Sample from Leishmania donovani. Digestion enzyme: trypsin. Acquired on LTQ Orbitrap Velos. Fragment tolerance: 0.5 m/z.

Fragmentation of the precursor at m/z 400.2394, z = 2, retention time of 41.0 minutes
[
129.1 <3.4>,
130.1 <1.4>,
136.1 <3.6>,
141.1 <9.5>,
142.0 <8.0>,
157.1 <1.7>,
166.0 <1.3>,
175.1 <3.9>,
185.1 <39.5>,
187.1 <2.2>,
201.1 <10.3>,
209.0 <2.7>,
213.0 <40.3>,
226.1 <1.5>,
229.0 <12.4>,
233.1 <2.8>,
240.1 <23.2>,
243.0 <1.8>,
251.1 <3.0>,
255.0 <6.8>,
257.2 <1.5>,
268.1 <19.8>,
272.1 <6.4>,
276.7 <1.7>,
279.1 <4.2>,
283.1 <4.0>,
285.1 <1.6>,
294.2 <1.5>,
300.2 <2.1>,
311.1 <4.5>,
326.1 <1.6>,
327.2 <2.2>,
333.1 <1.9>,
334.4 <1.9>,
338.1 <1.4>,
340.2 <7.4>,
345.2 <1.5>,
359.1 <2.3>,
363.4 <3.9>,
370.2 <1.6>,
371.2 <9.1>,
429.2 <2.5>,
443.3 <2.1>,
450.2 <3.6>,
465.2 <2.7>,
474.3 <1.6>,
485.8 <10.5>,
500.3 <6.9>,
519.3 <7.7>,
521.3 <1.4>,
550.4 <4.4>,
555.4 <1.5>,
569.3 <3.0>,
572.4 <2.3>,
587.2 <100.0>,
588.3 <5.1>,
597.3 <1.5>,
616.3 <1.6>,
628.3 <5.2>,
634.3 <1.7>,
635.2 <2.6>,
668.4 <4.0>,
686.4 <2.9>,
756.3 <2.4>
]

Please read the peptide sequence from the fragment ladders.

The 2+ precursor at m/z 400.2394 corresponds to a neutral mass of 798.464 Da.

y series, read from the C-terminus, beginning at water plus a proton (19.018):
y1 175.1: +156.1 = R
y3 371.2: +196.1 = a gap consistent with P + V
y5 587.2: +216.0 = a gap consistent with D + T, or E + S
y6 686.4: +99.2 = V
The last y ion falls 113.1 short of MH+, which corresponds to L/I

Reading from the N-terminal end, the b series starts at a proton (1.007):
b2 213.0: +212.0 = a gap consistent with D + P, or L/I + V
b3 300.2: +87.2 = S
b4 429.2: +129.0 = E
Taking water and the last b ion from MH+ leaves 352.3 = a gap that this step does not resolve

Sequence with mass gaps: LVSE<gap 196.1>R. L stands for leucine or isoleucine, which have the same mass.

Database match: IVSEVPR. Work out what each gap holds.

196.1 = VP (calculated 196.121)
Total: 798.460 Da calculated, 798.464 Da from the precursor.

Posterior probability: 0.99
Identified fragments:
175.1,y1
185.1,a2
213.0,b2
255.0,y2-NH3
300.2,b3
371.2,y3
429.2,b4
569.3,y5-H2O
587.2,y5
588.3,y5+i
668.4,y6-H2O
686.4,y6